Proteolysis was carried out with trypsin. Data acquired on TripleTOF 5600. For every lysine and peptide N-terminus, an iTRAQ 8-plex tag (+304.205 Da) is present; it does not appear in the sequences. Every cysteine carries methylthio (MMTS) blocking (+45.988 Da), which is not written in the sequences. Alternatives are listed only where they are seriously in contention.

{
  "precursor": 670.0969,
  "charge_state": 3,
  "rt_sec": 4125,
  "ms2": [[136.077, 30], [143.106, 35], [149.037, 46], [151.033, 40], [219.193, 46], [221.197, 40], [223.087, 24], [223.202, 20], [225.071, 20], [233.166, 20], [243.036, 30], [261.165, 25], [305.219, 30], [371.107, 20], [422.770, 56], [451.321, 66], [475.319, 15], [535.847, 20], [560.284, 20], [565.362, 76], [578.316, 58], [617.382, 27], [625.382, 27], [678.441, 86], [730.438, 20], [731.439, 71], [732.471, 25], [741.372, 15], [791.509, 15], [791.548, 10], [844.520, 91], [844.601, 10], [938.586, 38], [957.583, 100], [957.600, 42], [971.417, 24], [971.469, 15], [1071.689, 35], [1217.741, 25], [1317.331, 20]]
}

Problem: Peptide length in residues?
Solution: The peptide is 12 residues long.

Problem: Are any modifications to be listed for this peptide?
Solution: Nope.

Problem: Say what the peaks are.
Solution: y1 +K at 451.321; y2 +N at 565.362; y3 +L at 678.441; y5 +FL at 938.586; b3 +VNV at 617.382; b4 +N at 731.439; b5 +L at 844.520; b6 +L at 957.600; b8 +IF at 1217.741

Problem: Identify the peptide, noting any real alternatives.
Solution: VNVNLLIFLLNK
Certainty: 99%

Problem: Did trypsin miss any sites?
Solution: It has none.

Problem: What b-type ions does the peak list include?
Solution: b3, b4, b5, b6 and b8.

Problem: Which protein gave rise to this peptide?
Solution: Ras GTPase-activating-like protein IQGAP1 (IQGAP1, P46940), residues 1641 to 1652; the same sequence is also encoded elsewhere (other genes: 1).

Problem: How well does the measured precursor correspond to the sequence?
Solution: Against the calculated m/z of 670.0975, the error is -0.9 ppm.